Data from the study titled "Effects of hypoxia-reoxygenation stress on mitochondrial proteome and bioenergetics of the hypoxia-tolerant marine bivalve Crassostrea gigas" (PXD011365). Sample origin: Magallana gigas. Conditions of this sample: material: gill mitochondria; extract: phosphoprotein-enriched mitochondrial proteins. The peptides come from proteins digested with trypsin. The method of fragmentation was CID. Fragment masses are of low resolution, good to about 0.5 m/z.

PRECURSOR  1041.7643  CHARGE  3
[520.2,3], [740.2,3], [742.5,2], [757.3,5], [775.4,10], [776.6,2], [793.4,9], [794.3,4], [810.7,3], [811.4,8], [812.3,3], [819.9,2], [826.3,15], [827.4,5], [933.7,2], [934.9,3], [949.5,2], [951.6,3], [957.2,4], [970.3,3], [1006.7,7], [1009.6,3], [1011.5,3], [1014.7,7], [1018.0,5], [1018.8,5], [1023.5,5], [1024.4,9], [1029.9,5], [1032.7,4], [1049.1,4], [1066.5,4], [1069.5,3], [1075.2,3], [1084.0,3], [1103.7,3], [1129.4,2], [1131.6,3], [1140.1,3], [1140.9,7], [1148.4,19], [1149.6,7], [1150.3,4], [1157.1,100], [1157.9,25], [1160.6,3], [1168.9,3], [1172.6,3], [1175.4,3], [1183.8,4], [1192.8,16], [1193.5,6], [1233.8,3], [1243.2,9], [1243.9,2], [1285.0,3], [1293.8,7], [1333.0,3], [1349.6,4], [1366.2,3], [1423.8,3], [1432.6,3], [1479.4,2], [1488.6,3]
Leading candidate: DASTYTTAPTSC(cam)TEGTSGYNTMGC(cam)YDALK
Match confidence: high
Chemical formula: C128H195N33O52S3 | Calculated mass: 3122.2791 Da | Intensity explained: 49% | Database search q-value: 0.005 | Protein: Tetraspanin (A0A8W8KQ10) | Protein's organism: Magallana gigas | Termini: one end was not made by the enzyme | Order taken from the database: D1-T6, P9-Y19, N20-T21, G23-K29
Fragment assignments: 793.4 -> b8-H2O; 794.3 -> b8-H2O isotope; 811.4 -> b8; 812.3 -> b8 isotope; 826.3 -> y7; 827.4 -> y7 isotope; 957.2 -> y8; 1024.4 -> b20-H2O++; 1148.4 -> y21-NH3++ or y21-H2O++; 1157.1 -> y21++; 1172.6 -> y10; 1192.8 -> y22++; 1243.2 -> y23++